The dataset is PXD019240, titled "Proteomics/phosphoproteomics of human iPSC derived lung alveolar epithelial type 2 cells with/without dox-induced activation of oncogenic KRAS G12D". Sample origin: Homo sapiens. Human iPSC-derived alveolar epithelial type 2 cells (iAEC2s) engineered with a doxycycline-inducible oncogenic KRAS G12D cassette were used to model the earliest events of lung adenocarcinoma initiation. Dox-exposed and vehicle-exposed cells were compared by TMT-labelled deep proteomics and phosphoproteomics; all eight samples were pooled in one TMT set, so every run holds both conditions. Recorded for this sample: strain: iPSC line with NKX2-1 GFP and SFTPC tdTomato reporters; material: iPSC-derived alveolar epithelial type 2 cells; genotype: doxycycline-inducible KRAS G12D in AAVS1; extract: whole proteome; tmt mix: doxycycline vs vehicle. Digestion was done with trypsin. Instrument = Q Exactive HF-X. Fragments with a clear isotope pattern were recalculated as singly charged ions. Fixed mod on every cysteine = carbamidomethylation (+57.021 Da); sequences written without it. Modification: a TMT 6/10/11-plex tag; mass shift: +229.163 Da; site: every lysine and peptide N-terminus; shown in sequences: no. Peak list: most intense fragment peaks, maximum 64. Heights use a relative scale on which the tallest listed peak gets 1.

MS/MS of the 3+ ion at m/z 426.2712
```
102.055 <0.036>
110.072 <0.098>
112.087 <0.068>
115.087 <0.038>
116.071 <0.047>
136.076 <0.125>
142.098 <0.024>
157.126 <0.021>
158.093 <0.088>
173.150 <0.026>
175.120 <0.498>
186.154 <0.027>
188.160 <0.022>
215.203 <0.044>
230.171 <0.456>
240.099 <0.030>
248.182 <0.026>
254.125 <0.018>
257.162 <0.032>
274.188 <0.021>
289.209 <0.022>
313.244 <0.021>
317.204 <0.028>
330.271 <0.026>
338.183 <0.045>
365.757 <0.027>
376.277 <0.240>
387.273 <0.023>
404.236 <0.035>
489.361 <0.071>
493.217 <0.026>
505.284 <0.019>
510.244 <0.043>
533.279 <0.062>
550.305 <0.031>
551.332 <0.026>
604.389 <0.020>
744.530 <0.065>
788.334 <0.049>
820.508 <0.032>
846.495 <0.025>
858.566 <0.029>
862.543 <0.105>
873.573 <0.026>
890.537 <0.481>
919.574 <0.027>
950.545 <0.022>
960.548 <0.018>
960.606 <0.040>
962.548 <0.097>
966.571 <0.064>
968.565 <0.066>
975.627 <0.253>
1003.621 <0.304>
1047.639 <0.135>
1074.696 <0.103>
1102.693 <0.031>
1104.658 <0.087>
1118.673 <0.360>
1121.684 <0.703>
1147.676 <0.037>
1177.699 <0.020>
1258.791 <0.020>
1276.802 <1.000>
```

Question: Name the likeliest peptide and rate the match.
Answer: SSEKLVR
ID confidence: 99%

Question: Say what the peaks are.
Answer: E immonium at 102.055, R-NH3 immonium at 112.087, y1-NH3 at 158.093, y1 at 175.120, cleaved tag at 230.171, y2-NH3 at 257.162, y2 at 274.188, a1 at 289.209, b1 at 317.204, y3 at 387.273, b2 at 404.236, a3 at 505.284, b3 at 533.279, y4 at 744.530, a4 at 862.543, y5 at 873.573, b4 at 890.537, y6 at 960.606, a5 at 975.627, b5 at 1003.621, a6 at 1074.696, b6 at 1102.693, precursor at 1276.802

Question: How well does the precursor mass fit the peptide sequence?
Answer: The calculated m/z is 426.2712, so the error is +0.1 ppm.

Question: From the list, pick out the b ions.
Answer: b1, b2, b3, b4, b5 and b6.